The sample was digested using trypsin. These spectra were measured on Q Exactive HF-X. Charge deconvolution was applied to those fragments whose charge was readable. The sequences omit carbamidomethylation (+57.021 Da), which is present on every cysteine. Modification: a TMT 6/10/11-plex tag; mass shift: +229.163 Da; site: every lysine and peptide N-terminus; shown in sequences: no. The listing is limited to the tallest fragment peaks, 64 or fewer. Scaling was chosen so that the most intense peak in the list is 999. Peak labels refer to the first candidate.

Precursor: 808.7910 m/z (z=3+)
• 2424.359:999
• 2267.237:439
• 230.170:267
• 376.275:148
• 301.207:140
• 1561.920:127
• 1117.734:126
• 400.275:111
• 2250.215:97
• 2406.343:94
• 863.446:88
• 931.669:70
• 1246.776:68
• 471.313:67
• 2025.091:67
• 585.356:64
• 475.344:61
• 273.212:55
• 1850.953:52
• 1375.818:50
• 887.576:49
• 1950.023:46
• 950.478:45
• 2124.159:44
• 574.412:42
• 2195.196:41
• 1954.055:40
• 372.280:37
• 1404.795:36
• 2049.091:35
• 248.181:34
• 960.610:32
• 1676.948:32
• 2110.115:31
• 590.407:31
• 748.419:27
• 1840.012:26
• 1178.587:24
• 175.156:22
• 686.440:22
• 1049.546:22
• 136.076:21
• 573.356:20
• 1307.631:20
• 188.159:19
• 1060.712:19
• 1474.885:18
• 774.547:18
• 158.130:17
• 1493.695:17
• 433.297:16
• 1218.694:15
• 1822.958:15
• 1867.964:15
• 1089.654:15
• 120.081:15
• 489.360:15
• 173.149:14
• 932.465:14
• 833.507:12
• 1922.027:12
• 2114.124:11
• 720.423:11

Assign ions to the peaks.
{"y1": 376.275, "y2": 475.344, "y3": 574.412, "y4": 931.669, "y5": 1060.712, "y6": 1117.734, "y7": 1246.776, "y8": 1375.818, "y9": 1474.885, "y10": 1561.920, "y11": 1676.948, "y12": 1840.012, "y13": 1954.055, "y14": 2025.091, "y15": 2124.159, "b1": 301.207, "b2": 400.275, "b3": 471.313, "b4": 585.356, "b5": 748.419, "b6": 863.446, "b7": 950.478, "b8": 1049.546, "b9": 1178.587, "b10": 1307.631, "b12": 1493.695, "b13": 1850.953, "b14": 1950.023, "b15": 2049.091, "b7-H2O": 932.465, "a1": 273.212, "a2": 372.280, "a5": 720.423, "a13": 1822.958, "a14": 1922.027, "parent": 2424.359, "Imm-Y": 136.076, "whole tag": 230.170}

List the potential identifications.
AVANYDSVEEGEKVVK, probability 99%

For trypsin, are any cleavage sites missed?
Missed after K13; count 1.